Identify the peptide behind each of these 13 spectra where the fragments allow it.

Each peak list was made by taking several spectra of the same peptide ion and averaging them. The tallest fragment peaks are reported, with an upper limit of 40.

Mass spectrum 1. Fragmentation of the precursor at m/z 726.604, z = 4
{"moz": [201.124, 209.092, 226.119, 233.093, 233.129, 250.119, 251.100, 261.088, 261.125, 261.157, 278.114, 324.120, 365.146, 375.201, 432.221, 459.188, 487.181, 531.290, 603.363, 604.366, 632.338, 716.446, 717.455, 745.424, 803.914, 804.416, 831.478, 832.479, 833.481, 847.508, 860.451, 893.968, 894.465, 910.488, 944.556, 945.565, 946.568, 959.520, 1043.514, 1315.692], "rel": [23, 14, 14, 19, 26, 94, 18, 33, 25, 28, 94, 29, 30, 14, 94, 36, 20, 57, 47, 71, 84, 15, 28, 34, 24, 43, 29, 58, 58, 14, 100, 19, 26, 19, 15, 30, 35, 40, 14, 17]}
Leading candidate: NYSPYYN[+0.9840]TIDDLKDQIVDLTVGNNK, 99%
Calculated mass: 2902.3872 Da
Matched intensity: 59%
Peak assignments: [(261.157, "y(2)"), (375.201, "y(3)"), (432.221, "y(4)"), (531.290, "y(5)"), (632.338, "y(6)"), (745.424, "y(7)"), (860.451, "y(8)"), (959.520, "y(9)"), (1315.692, "y(12)"), (893.968, "y(16)^2"), (278.114, "b(2)"), (365.146, "b(3)"), (261.088, "b(2)-NH3"), (250.119, "a(2)"), (201.124, "int TV"), (233.093, "int YS-H2O"), (233.129, "int PY-CO"), (251.100, "int YS"), (261.125, "int PY"), (894.465, "y(16)^2 13C")]

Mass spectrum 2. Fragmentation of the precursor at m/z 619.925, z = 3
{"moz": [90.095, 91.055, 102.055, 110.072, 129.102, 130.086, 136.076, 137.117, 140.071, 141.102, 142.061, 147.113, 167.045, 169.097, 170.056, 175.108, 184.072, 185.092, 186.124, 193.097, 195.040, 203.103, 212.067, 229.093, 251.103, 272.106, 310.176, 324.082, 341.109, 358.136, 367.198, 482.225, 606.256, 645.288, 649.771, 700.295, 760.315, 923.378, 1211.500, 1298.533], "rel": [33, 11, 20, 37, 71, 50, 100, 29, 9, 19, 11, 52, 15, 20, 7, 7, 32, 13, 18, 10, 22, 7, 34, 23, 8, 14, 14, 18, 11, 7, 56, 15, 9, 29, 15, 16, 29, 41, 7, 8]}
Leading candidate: NNETTSC[+57.0215]KYDYDGYK, 99%
Calculated mass: 1856.7523 Da
Matched intensity: 67%
Source protein: Metal-binding protein ZinT (zinT, P76344)
Peak assignments: [(147.113, "y(1)"), (310.176, "y(2)"), (367.198, "y(3)"), (482.225, "y(4)"), (645.288, "y(5)"), (760.315, "y(6)"), (923.378, "y(7)"), (1211.500, "y(9)"), (606.256, "y(9)^2"), (1298.533, "y(10)"), (649.771, "y(10)^2"), (700.295, "y(11)^2"), (229.093, "b(2)"), (358.136, "b(3)"), (129.102, "y(1)-H2O"), (130.086, "y(1)-NH3"), (212.067, "b(2)-NH3"), (341.109, "b(3)-NH3"), (175.108, "int TT-CO"), (185.092, "int TT-H2O"), (203.103, "int TT"), (102.055, "imm. E"), (136.076, "imm. Y")]

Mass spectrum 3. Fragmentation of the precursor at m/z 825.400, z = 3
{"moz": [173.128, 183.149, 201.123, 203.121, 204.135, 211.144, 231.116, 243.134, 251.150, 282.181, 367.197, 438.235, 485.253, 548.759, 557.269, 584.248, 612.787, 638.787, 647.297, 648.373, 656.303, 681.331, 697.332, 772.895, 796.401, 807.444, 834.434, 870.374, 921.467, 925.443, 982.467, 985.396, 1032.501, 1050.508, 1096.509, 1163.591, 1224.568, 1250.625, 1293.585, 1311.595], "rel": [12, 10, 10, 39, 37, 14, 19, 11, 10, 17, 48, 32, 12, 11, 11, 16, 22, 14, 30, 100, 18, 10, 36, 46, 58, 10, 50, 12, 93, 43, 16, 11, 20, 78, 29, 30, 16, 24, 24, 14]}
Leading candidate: MVESHLVEGNQSLESGEPLAYGK, 99%
Calculated mass: 2473.1795 Da
Matched intensity: 90%
Source protein: Phospho-2-dehydro-3-deoxyheptonate aldolase, Phe-sensitive (aroG, P0AB91)
Peak assignments: [(204.135, "y(2)"), (367.197, "y(3)"), (438.235, "y(4)"), (648.373, "y(6)"), (834.434, "y(8)"), (921.467, "y(9)"), (1050.508, "y(10)"), (1163.591, "y(11)"), (1250.625, "y(12)"), (231.116, "b(2)"), (584.248, "b(5)"), (697.332, "b(6)"), (796.401, "b(7)"), (925.443, "b(8)"), (982.467, "b(9)"), (1096.509, "b(10)"), (548.759, "b(10)^2"), (1224.568, "b(11)"), (612.787, "b(11)^2"), (1311.595, "b(12)"), (656.303, "b(12)^2"), (1032.501, "y(10)-H2O"), (681.331, "y(13)-NH3^2"), (1293.585, "b(12)-H2O"), (647.297, "b(12)-H2O^2"), (203.121, "a(2)"), (173.128, "int SL-CO"), (183.149, "int PL-CO"), (201.123, "int SL"), (211.144, "int PL"), (243.134, "int LE"), (251.150, "int HL"), (282.181, "int PLA")]

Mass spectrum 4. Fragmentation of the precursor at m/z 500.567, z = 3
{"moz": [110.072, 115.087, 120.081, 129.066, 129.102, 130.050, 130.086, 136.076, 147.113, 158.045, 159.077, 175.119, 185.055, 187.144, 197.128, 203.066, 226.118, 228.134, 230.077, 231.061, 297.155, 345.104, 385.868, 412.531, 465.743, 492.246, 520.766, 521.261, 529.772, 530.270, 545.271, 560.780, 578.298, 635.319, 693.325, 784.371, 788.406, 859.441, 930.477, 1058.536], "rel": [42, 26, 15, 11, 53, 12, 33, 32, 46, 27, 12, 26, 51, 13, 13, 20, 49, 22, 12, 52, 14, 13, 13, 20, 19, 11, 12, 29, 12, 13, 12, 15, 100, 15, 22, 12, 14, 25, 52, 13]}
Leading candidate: N[+0.9840]DNPQAASRPWDK, 70%; alternatively NDN[+0.9840]PQAASRPWDK, 30%
Positional isomers that this scan does not fully resolve.
Source protein: 3-oxoacyl-[acyl-carrier-protein] synthase 2 (fabF, P0AAI5)
Peak assignments for the leading candidate: [(147.113, "y(1)"), (545.271, "y(4)"), (788.406, "y(6)"), (859.441, "y(7)"), (930.477, "y(8)"), (465.743, "y(8)^2"), (1058.536, "y(9)"), (529.772, "y(9)^2"), (578.298, "y(10)^2"), (385.868, "y(10)^3"), (635.319, "y(11)^2"), (231.061, "b(2)"), (345.104, "b(3)"), (129.102, "y(1)-H2O"), (130.086, "y(1)-NH3"), (520.766, "y(9)-H2O^2"), (521.261, "y(9)-NH3^2"), (203.066, "a(2)"), (159.077, "int AS"), (226.118, "int PQ"), (230.077, "int DN"), (297.155, "int PQA"), (530.270, "y(9)^2 13C")]

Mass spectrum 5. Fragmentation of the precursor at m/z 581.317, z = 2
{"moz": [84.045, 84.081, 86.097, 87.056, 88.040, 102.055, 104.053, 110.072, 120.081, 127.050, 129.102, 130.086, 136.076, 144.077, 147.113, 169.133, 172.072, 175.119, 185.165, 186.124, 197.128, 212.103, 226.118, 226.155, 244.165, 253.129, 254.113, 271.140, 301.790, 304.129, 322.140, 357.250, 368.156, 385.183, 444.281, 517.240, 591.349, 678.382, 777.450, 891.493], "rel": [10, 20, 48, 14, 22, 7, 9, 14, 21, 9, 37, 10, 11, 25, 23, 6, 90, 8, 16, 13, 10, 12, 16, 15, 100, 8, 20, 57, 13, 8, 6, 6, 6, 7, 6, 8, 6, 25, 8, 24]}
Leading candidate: NGVNVSFSIPK, 99%
Calculated mass: 1160.6190 Da
Matched intensity: 76%
Source protein: Putrescine-binding periplasmic protein PotF (potF, P31133)
Peak assignments: [(147.113, "y(1)"), (244.165, "y(2)"), (357.250, "y(3)"), (444.281, "y(4)"), (591.349, "y(5)"), (678.382, "y(6)"), (777.450, "y(7)"), (891.493, "y(8)"), (172.072, "b(2)"), (271.140, "b(3)"), (385.183, "b(4)"), (129.102, "y(1)-H2O"), (130.086, "y(1)-NH3"), (226.155, "y(2)-H2O"), (253.129, "b(3)-H2O"), (254.113, "b(3)-NH3"), (368.156, "b(4)-NH3"), (87.056, "a(1)"), (144.077, "a(2)"), (304.129, "int SFS-H2O"), (322.140, "int SFS"), (84.081, "imm. K-NH3"), (86.097, "imm. L/I"), (120.081, "imm. F")]

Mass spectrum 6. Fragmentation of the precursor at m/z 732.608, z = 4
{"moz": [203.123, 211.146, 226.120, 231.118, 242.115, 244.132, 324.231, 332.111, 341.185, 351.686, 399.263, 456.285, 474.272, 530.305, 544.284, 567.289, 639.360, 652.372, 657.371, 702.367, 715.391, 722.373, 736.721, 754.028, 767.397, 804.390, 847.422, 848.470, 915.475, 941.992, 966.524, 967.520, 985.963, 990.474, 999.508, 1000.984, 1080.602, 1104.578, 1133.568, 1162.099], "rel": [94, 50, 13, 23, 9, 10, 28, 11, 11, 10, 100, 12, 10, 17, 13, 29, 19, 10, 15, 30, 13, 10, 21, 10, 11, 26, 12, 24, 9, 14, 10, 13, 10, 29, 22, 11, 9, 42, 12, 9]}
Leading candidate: MVGTTDDPIDSLEHHAEIAKDGSFTIK, 90%
Calculated mass: 2926.4019 Da
Matched intensity: 31%
Source protein: Uronate isomerase (uxaC, P0A8G3)
Peak assignments: [(652.372, "y(6)"), (767.397, "y(7)"), (941.992, "y(17)^2"), (999.508, "y(18)^2"), (1104.578, "y(20)^2"), (736.721, "y(20)^3"), (1162.099, "y(21)^2"), (231.118, "b(2)"), (203.123, "a(2)"), (332.111, "int TDD")]

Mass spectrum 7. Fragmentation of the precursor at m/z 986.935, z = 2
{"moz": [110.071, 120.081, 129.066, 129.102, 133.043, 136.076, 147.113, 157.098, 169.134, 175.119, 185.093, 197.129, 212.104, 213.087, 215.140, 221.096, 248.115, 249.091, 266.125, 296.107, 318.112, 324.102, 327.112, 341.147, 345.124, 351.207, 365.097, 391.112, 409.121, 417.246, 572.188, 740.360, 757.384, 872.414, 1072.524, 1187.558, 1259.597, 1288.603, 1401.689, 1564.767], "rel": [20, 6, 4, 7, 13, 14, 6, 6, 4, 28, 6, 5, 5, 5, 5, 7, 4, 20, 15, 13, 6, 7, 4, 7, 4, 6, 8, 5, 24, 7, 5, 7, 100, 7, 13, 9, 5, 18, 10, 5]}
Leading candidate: M[+15.9949]TC[+57.0215]YLTDSLDPNELER, 99%
Calculated mass: 1971.8554 Da
Matched intensity: 76%
Source protein: Dihydroorotase (pyrC, P05020)
Peak assignments: [(175.119, "y(1)"), (417.246, "y(3)"), (757.384, "y(6)"), (872.414, "y(7)"), (1072.524, "y(9)"), (1187.558, "y(10)"), (1288.603, "y(11)"), (1401.689, "y(12)"), (249.091, "b(2)"), (409.121, "b(3)"), (572.188, "b(4)"), (740.360, "y(6)-NH3"), (185.093, "b(2)-CH4SO"), (345.124, "b(3)-CH4SO"), (391.112, "b(3)-H2O"), (221.096, "a(2)"), (197.129, "int LT-H2O"), (212.104, "int PN"), (213.087, "int DP"), (215.140, "int LT"), (296.107, "int C[+57.0215]Y-CO"), (324.102, "int C[+57.0215]Y"), (341.147, "int PNE"), (133.043, "imm. C(cam)"), (136.076, "imm. Y")]

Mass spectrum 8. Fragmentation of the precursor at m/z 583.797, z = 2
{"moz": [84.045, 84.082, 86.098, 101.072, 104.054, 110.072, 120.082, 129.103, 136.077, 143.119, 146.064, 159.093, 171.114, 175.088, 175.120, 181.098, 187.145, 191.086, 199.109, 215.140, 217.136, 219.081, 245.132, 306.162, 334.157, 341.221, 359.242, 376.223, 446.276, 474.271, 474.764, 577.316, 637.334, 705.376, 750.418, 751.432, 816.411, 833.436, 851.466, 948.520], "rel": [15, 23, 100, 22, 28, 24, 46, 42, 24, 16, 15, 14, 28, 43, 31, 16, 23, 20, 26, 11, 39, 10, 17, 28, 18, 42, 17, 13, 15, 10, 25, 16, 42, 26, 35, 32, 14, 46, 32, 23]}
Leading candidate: MSPTIYDIAR, 99%
Calculated mass: 1165.5801 Da
Matched intensity: 50%
Source protein: Uncharacterized HTH-type transcriptional regulator YcjW (ycjW, P77615)
Peak assignments: [(175.120, "y(1)"), (359.242, "y(3)"), (474.271, "y(4)"), (637.334, "y(5)"), (750.418, "y(6)"), (851.466, "y(7)"), (948.520, "y(8)"), (474.764, "y(8)^2"), (219.081, "b(2)"), (191.086, "a(2)"), (171.114, "int PT-CO"), (181.098, "int PT-H2O"), (187.145, "int TI-CO"), (199.109, "int PT"), (215.140, "int TI"), (86.098, "imm. L/I"), (104.054, "imm. M"), (136.077, "imm. Y"), (751.432, "y(6) 13C")]

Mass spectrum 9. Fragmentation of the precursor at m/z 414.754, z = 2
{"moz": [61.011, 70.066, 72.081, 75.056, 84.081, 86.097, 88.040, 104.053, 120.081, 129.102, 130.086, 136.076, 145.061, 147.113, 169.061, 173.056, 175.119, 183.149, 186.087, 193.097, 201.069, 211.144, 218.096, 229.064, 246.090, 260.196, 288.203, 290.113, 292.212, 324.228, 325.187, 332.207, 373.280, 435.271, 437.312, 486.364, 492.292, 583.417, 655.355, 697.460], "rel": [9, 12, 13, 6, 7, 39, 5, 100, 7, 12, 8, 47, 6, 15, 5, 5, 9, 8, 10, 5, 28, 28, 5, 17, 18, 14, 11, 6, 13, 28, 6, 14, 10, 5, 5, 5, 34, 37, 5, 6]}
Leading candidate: MNPLIIK, 99%
Calculated mass: 827.4939 Da
Matched intensity: 63%
Source protein: Acetylglutamate kinase (argB, P0A6C8)
Peak assignments: [(147.113, "y(1)"), (260.196, "y(2)"), (373.280, "y(3)"), (486.364, "y(4)"), (583.417, "y(5)"), (292.212, "y(5)^2"), (697.460, "y(6)"), (246.090, "b(2)"), (129.102, "y(1)-H2O"), (130.086, "y(1)-NH3"), (229.064, "b(2)-NH3"), (218.096, "a(2)"), (183.149, "int PL-CO"), (211.144, "int PL"), (324.228, "int PLI"), (325.187, "int NPL"), (437.312, "int PLII"), (70.066, "imm. P"), (84.081, "imm. K-NH3"), (86.097, "imm. L/I"), (104.053, "imm. M")]

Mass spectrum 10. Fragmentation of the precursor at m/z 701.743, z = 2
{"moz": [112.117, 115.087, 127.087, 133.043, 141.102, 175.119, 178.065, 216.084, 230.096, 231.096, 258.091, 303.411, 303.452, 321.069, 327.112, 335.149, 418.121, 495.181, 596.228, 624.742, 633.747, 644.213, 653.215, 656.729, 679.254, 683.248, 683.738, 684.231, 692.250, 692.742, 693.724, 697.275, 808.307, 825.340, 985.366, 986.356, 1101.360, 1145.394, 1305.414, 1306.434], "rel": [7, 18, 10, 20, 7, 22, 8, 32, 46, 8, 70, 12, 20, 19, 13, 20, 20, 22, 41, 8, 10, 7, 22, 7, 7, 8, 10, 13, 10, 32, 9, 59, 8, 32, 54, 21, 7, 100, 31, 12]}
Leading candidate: PC[+57.0215]C[+57.0215]C[+57.0215]QTTC[+57.0215]C[+57.0215]R, 99%
Calculated mass: 1401.4716 Da
Matched intensity: 75%
Peak assignments: [(175.119, "y(1)"), (335.149, "y(2)"), (495.181, "y(3)"), (596.228, "y(4)"), (697.275, "y(5)"), (825.340, "y(6)"), (985.366, "y(7)"), (1145.394, "y(8)"), (1305.414, "y(9)"), (653.215, "y(9)^2"), (258.091, "b(2)"), (418.121, "b(3)"), (808.307, "y(6)-NH3"), (644.213, "y(9)-H2O^2"), (230.096, "a(2)"), (692.742, "parent-H2O^2"), (321.069, "int C[+57.0215]C[+57.0215]"), (133.043, "imm. C(cam)"), (231.096, "a(2) 13C"), (986.356, "y(7) 13C"), (1306.434, "y(9) 13C")]

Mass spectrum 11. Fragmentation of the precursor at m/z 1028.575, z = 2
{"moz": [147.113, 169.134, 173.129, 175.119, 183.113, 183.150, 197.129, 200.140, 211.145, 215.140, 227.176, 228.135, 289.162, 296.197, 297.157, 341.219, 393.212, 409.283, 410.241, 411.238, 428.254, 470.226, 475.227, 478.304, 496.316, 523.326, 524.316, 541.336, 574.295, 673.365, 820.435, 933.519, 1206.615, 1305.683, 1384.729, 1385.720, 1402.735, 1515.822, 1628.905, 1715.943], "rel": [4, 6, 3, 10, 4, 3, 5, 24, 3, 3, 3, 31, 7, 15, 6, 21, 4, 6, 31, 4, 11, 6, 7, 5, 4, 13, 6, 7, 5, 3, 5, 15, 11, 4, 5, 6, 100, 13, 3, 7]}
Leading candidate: NLLSLLPVGTDIFVVGENR, 99%
Calculated mass: 2055.1364 Da
Matched intensity: 86%
Source protein: Ribosomal RNA small subunit methyltransferase C (rsmC, P39406)
Peak assignments: [(175.119, "y(1)"), (289.162, "y(2)"), (475.227, "y(4)"), (574.295, "y(5)"), (673.365, "y(6)"), (820.435, "y(7)"), (933.519, "y(8)"), (1206.615, "y(11)"), (1305.683, "y(12)"), (1402.735, "y(13)"), (1515.822, "y(14)"), (1628.905, "y(15)"), (1715.943, "y(16)"), (228.135, "b(2)"), (341.219, "b(3)"), (428.254, "b(4)"), (541.336, "b(5)"), (1384.729, "y(13)-H2O"), (1385.720, "y(13)-NH3"), (410.241, "b(4)-H2O"), (523.326, "b(5)-H2O"), (200.140, "a(2)"), (169.134, "int PV-CO"), (183.150, "int LP-CO"), (197.129, "int PV"), (211.145, "int LP"), (227.176, "int LL"), (470.226, "int PVGTD"), (411.238, "b(4)-H2O 13C")]

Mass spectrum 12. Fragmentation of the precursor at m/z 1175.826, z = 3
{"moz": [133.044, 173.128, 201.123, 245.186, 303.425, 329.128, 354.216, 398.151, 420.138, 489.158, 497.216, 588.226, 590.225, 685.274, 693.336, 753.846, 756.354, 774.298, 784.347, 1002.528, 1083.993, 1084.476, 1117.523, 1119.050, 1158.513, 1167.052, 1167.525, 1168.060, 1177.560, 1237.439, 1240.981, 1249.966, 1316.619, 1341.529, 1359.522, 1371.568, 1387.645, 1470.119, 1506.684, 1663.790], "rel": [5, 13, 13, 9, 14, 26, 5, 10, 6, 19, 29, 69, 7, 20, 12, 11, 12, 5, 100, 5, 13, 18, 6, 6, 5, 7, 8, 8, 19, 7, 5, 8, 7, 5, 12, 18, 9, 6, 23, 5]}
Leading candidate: PAC[+57.0215]C[+57.0215]VPVPSC[+57.0215]C[+57.0215]APTSSC[+57.0215]QPSC[+57.0215]C[+57.0215]RPASC[+57.0215]VSLL, 90%
Calculated mass: 3524.4566 Da
Matched intensity: 62%
Peak assignments: [(245.186, "y(2)"), (1506.684, "y(13)"), (753.846, "y(13)^2"), (1371.568, "y(24)^2"), (329.128, "b(3)"), (489.158, "b(4)"), (588.226, "b(5)"), (685.274, "b(6)"), (784.347, "b(7)"), (1359.522, "b(12)"), (1341.529, "b(12)-H2O"), (756.354, "a(7)"), (173.128, "int SL-CO"), (201.123, "int SL"), (420.138, "int C[+57.0215]C[+57.0215]V"), (133.044, "imm. C(cam)")]

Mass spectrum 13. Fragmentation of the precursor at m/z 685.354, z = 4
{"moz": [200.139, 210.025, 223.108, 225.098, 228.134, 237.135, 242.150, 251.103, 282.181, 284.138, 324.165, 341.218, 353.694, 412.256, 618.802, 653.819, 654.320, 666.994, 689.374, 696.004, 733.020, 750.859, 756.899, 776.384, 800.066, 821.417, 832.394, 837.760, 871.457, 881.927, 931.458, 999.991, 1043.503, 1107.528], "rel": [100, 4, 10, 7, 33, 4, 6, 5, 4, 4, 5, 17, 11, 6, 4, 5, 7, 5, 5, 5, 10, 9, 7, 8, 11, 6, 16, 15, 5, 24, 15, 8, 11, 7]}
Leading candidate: NILAIQSHVVYGHAGNSAAEFPMRR, 99%
Calculated mass: 2737.3871 Da
Matched intensity: 84%
Source protein: Pyridoxal kinase PdxY (pdxY, P77150)
Peak assignments: [(353.694, "y(5)^2"), (653.819, "y(12)^2"), (750.859, "y(14)^2"), (832.394, "y(15)^2"), (881.927, "y(16)^2"), (931.458, "y(17)^2"), (999.991, "y(18)^2"), (666.994, "y(18)^3"), (1043.503, "y(19)^2"), (696.004, "y(19)^3"), (1107.528, "y(20)^2"), (776.384, "y(21)^3"), (800.066, "y(22)^3"), (837.760, "y(23)^3"), (228.134, "b(2)"), (341.218, "b(3)"), (412.256, "b(4)"), (200.139, "a(2)"), (225.098, "int SH"), (237.135, "int HV"), (242.150, "int IQ"), (324.165, "int SHV"), (654.320, "y(12)^2 13C")]

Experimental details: Sample species: Escherichia coli. Peptide fragmentation: HCD.